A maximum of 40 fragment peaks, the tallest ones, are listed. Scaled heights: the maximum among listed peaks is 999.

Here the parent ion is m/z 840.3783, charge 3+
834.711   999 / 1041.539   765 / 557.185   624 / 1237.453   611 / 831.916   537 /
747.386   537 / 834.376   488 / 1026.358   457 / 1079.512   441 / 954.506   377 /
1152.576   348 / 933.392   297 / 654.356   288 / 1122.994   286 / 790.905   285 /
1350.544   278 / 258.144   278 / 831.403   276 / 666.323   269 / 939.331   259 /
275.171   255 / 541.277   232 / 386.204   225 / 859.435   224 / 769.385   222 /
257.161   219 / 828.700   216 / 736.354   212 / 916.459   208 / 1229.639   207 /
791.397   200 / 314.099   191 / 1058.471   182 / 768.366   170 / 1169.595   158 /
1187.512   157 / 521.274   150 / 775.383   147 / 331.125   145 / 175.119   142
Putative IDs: {"[-17.0265]-QSDQDMNHSPNIQSGKDIHEQK": "99%"}
Calculated mass: 2518.1143 Da | Cleavages seen: 15 of 21 | Protein's organism: Homo sapiens | Precursor neutral mass: 2518.113 Da | Order taken from the database: Q1-D3, Q4-D5, P10-N11, G15-K16, Q21-K22
Fragment ions: 257.161 y2-18; 258.144 y2-17; 275.171 y2; 314.099 b3; 331.125 internal SDQ; 386.204 y3-18; 521.274 y9(2+); 541.277 y4; 557.185 b5; 654.356 y5; 747.386 y13(2+); 769.385 y6; 790.905 y14(2+); 834.376 p-18(3+); 834.711 p-17(3+); 859.435 y15(2+); 916.459 y16(2+); 933.392 b17(2+); 939.331 b8; 954.506 y8; 1026.358 b9; 1041.539 y9; 1058.471 b19(2+); 1122.994 b20(2+); 1152.576 y10-17; 1169.595 y10; 1237.453 b11; 1350.544 b12

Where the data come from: Species listed for the study: Homo sapiens and Mus musculus. Digest: trypsin. Instrument: Q Exactive.